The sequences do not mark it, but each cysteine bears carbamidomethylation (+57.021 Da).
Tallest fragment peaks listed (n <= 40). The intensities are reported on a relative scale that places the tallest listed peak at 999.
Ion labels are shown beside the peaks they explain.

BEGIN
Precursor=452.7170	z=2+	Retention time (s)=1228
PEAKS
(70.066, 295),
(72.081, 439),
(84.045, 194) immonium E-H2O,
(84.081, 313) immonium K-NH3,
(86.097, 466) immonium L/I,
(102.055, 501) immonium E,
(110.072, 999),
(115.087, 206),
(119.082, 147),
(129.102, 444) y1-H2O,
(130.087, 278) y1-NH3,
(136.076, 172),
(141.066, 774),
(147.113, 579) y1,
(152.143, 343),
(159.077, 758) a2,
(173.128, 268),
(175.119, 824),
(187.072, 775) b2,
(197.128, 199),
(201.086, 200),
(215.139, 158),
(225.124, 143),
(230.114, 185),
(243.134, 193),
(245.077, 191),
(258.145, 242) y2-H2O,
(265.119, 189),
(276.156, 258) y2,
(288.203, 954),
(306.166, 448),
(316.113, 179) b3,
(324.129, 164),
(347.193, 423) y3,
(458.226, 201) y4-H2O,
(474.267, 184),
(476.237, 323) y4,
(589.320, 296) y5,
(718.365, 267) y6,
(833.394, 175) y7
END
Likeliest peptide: ADELEAEK
Assignment confidence: 99%
Molecular formula: C37H61N9O17
Monoisotopic mass: 903.4185 Da
Share of listed intensity explained: 47%
Cleavages seen: 7 of 7
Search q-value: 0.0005
Precursor neutral mass: 903.419 Da
Residues whose order the peaks leave open: none

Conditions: Species listed for the study: Caenorhabditis elegans and Homo sapiens. Peptides were produced with trypsin as the protease. Spectra were acquired by HCD fragmentation; the instrument was Q Exactive HF.